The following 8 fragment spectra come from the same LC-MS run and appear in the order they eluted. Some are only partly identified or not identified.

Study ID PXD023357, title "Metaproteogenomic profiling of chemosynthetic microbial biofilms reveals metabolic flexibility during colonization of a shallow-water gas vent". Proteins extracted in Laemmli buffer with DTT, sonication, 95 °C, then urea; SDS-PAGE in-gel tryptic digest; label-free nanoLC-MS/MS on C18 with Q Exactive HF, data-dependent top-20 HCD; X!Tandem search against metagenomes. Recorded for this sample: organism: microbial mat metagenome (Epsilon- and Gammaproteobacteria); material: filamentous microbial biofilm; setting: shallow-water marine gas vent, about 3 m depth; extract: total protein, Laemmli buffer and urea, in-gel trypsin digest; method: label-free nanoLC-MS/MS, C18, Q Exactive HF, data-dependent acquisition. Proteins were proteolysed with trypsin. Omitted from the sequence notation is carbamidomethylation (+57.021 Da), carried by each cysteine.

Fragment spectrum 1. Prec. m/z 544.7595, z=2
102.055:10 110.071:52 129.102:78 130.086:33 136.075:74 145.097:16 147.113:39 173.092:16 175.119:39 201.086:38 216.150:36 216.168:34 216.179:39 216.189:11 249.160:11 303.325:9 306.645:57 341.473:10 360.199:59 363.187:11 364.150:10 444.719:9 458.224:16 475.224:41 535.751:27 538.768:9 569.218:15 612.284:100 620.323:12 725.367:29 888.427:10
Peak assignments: no assignments
Candidate peptides: none found
Neutral mass: 1087.504 Da

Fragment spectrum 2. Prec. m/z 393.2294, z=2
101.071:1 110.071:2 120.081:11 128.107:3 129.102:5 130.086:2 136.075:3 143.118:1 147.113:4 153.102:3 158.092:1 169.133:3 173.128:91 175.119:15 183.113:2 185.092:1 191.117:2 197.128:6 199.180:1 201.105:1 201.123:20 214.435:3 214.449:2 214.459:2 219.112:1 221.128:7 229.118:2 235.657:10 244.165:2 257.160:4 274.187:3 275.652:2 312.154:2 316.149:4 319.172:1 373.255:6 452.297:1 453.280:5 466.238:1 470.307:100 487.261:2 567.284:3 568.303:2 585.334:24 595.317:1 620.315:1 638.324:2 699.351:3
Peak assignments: 175.12 -> y1 +R, 274.19 -> y2 +V, 373.26 -> y3 +V, 470.31 -> y4 +P, 235.66 -> y4 2+, 585.33 -> y5 +D, 201.12 -> b2 +SL, 316.15 -> b3 +D, 158.09 -> y1-NH3, 257.16 -> y2-NH3, 452.30 -> y4-H2O, 453.28 -> y4-NH3, 568.30 -> y5-NH3, 183.11 -> b2-H2O, 173.13 -> a2, 169.13 -> int. PV-CO, 197.13 -> int. PV, 229.12 -> int. LD, 312.15 -> int. DPV
Candidate peptides: {"SLDPVVR": "85%", "none of these": "15%"}
Precursor mass error: -0.1 ppm
Explained intensity: 80%
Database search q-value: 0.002
Neutral mass: 784.444 Da
Order not shown by the fragments: S1-L2

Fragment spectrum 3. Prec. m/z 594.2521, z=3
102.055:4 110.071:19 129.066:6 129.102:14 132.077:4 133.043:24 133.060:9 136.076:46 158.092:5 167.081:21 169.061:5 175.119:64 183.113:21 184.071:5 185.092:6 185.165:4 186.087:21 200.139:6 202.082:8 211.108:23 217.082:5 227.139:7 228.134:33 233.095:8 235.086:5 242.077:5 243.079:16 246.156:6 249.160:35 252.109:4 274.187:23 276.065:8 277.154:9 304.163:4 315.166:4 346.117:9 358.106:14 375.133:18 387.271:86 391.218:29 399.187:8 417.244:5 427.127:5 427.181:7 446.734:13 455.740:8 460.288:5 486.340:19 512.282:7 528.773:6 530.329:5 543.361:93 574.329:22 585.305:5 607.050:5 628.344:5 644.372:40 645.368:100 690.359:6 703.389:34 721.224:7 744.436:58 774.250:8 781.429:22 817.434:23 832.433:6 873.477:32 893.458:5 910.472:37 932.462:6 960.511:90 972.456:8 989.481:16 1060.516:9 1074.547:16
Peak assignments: no assignments
Candidate peptides: no reliable match
Neutral mass: 1779.734 Da
Several fragments fit a peptide of similar m/z: LNSEVANTLAR (2+, m/z 594.32): 175.12 -> y1, 228.13 -> b2, 246.16 -> y2, 315.17 -> b3, 460.29 -> y4, 574.33 -> y5, 645.37 -> y6, 744.44 -> y7, 873.48 -> y8, 960.51 -> y9, 1074.55 -> y10

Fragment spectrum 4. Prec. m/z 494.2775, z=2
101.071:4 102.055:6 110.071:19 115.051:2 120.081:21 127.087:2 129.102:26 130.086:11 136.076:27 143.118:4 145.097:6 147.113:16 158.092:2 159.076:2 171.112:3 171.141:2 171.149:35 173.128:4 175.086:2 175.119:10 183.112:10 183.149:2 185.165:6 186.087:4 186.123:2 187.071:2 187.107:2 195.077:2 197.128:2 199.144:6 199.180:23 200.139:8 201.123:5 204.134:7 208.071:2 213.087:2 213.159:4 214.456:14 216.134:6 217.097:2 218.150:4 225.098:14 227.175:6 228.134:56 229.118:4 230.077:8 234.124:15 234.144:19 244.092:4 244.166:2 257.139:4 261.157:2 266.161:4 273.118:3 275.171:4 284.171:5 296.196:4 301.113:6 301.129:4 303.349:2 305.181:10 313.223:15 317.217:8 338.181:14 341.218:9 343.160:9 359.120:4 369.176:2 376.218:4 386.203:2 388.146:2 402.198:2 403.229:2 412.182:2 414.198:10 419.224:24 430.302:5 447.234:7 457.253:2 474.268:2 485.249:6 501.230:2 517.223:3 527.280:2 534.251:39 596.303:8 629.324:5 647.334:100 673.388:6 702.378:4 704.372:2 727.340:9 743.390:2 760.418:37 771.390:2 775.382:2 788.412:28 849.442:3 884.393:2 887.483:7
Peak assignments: 147.11 -> y1 +K, 234.14 -> y2 +S, 305.18 -> y3 +A, 419.22 -> y4 +N, 534.25 -> y5 +D, 647.33 -> y6 +L, 760.42 -> y7 +I, 115.05 -> b2 +GG, 228.13 -> b3 +L, 341.22 -> b4 +I, 129.10 -> y1-H2O, 130.09 -> y1-NH3, 216.13 -> y2-H2O, 402.20 -> y4-NH3, 517.22 -> y5-NH3, 629.32 -> y6-H2O, 743.39 -> y7-NH3, 457.25 -> y9-NH3 2+, 200.14 -> a3, 313.22 -> a4, 273.12 -> int. NAS, 301.11 -> int. DNA, 343.16 -> int. LDN, 388.15 -> int. DNAS, 414.20 -> int. LDNA
Candidate peptides: {"GGLILDNASK": "99%"}
Precursor mass error: +0.8 ppm
Explained intensity: 48%
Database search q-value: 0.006
Neutral mass: 986.540 Da
Order not shown by the fragments: none

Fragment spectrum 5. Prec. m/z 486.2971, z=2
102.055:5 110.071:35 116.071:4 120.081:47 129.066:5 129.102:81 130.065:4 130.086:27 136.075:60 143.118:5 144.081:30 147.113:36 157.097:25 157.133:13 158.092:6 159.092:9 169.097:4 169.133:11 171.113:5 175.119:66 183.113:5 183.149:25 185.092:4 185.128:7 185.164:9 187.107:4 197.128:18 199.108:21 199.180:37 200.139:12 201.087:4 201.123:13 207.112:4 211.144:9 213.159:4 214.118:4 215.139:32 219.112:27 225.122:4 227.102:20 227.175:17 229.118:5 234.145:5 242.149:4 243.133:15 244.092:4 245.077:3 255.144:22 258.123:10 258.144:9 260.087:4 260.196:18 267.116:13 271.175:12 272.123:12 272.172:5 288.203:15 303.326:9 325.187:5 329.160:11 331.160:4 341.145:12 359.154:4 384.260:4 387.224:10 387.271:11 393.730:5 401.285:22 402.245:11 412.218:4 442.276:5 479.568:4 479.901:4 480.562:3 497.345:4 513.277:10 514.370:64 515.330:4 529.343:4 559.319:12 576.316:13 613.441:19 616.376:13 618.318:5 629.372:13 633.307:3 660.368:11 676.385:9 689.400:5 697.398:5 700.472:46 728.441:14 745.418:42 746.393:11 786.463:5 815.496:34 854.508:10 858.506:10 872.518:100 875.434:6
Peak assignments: 175.12 -> y1 +R, 288.20 -> y2 +I, 401.29 -> y3 +L, 514.37 -> y4 +I, 613.44 -> y5 +V, 700.47 -> y6 +S, 815.50 -> y7 +D, 872.52 -> y8 +G, 157.10 -> b2 +VG, 272.12 -> b3 +D, 359.15 -> b4 +S, 158.09 -> y1-NH3, 271.18 -> y2-NH3, 384.26 -> y3-NH3, 497.35 -> y4-NH3, 854.51 -> y8-H2O, 341.15 -> b4-H2O, 129.10 -> a2, 331.16 -> a4, 260.09 -> int. GDS
Candidate peptides: {"VGDSVILIR": "99%"}
Precursor mass error: -1.5 ppm
Explained intensity: 36%
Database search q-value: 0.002
Neutral mass: 970.580 Da
Order not shown by the fragments: none

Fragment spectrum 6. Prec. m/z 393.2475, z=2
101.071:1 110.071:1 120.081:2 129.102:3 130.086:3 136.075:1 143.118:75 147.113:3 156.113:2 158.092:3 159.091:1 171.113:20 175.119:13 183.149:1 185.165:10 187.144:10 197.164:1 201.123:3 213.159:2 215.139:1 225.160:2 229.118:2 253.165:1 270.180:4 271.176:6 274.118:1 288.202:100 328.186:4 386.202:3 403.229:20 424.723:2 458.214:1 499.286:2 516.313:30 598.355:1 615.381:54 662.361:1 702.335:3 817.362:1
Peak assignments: no assignments
Candidate peptides: unassigned
Neutral mass: 784.480 Da

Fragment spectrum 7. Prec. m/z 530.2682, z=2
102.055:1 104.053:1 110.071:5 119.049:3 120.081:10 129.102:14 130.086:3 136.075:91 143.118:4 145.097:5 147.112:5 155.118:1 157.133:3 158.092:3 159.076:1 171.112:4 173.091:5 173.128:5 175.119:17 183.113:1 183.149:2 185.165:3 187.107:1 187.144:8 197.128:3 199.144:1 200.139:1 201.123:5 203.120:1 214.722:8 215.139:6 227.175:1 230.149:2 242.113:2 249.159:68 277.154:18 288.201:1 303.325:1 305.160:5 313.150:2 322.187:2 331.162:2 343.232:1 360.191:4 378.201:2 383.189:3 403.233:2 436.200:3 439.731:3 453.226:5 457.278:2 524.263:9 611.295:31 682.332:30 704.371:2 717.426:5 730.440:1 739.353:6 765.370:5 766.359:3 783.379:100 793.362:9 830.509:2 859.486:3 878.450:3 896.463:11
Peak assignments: 175.12 -> y1 +R, 322.19 -> y2 +F, 453.23 -> y3 +M, 524.26 -> y4 +A, 611.30 -> y5 +S, 682.33 -> y6 +A, 783.38 -> y7 +T, 896.46 -> y8 +L, 277.15 -> b2 +YL, 378.20 -> b3 +T, 158.09 -> y1-NH3, 305.16 -> y2-NH3, 436.20 -> y3-NH3, 765.37 -> y7-H2O, 766.36 -> y7-NH3, 383.19 -> y7-H2O 2+, 878.45 -> y8-H2O, 439.73 -> y8-H2O 2+, 360.19 -> b3-H2O, 249.16 -> a2, 145.10 -> int. TA-CO, 159.08 -> int. AS, 173.09 -> int. TA, 187.14 -> int. LT-CO, 197.13 -> int. LT-H2O, 215.14 -> int. LT, 331.16 -> int. TASA, 104.05 -> imm(M), 120.08 -> imm(F), 136.08 -> imm(Y)
Candidate peptides: {"YLTASAMFR": "99%"}
Precursor mass error: -0.1 ppm
Explained intensity: 80%
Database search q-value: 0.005
Neutral mass: 1058.522 Da
Order not shown by the fragments: none

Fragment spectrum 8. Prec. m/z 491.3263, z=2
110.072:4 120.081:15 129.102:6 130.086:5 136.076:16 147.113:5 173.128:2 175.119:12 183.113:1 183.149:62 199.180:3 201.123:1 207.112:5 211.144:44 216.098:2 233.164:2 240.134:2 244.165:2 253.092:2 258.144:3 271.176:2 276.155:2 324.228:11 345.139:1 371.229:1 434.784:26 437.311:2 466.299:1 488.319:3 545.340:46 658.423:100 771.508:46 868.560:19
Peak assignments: 175.12 -> y1 +R, 488.32 -> y4 +SII, 545.34 -> y5 +G, 658.42 -> y6 +L, 771.51 -> y7 +I, 868.56 -> y8 +P, 434.78 -> y8 2+, 211.14 -> b2 +IP, 324.23 -> b3 +I, 437.31 -> b4 +L, 271.18 -> y2-NH3, 183.15 -> a2, 173.13 -> int. SI-CO, 183.11 -> int. SI-H2O, 201.12 -> int. SI, 240.13 -> int. LGS-H2O, 258.14 -> int. LGS, 371.23 -> int. ILGS
Candidate peptides: {"IPILGSIIR": "98%"}
Precursor mass error: -0.2 ppm
Explained intensity: 84%
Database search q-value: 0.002
Neutral mass: 980.638 Da
Order not shown by the fragments: S6-I8